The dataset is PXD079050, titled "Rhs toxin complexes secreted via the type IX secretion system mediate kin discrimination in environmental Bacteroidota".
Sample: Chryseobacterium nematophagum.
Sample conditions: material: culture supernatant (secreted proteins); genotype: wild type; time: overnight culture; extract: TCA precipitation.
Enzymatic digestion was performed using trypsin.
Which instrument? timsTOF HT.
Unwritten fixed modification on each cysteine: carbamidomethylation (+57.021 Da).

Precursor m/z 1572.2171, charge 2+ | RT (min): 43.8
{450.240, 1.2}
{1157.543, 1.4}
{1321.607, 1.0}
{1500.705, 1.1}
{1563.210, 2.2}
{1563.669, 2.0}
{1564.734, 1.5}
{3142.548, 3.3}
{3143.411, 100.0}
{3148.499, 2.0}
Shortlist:
- AEYNTLM[Oxidation]NNNSLGQIGSYGSNATNYGFAR (prob. 60%)
Neutral mass: 3142.420 Da
Peak annotations:
450.24	y4
1157.54	y11
1563.21	p-H2O^2+
1563.67	p-NH3^2+
3143.41	p